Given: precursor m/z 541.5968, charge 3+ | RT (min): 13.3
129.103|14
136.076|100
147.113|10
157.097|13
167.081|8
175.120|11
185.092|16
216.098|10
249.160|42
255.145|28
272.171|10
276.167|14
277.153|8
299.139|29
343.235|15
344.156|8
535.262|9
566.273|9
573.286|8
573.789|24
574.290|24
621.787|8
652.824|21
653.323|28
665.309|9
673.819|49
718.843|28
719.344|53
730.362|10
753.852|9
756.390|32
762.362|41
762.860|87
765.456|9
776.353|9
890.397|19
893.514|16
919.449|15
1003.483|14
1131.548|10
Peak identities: 147.113 [y1] | 776.353 [y6] | 890.397 [y7] | 1003.483 [y8] | 1131.548 [y9] | 566.273 [y9 2+] | 673.819 [y11 2+] | 730.362 [y12 2+] | 277.153 [b2] | 129.103 [y1-H2O] | 621.787 [y10-NH3 2+] | 665.309 [y11-NH3 2+] | 249.160 [a2] | 344.156 [int(SQQ)] | 136.076 [immonium Y]
Rank 1: YLSQQLNNEDDRK
Chance of being right: 0.99
Also possible: -
Calculated mass: 1621.7696 Da | Matched intensity: 37% | Cleavages seen: 7 of 12 | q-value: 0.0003 | Organism: Cellulophaga lytica | Measured neutral mass: 1621.769 Da | Peptide ends: one end was not made by the enzyme

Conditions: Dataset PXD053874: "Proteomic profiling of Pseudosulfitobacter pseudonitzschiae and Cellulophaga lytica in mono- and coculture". Organisms in this study: Cellulophaga lytica and Pseudosulfitobacter pseudonitzschiae. The sample: material: cells from agar colonies; medium: RMAR agar (1.2% agar). Proteolytic enzyme: trypsin. Data were collected with HCD fragmentation on Orbitrap Exploris 480.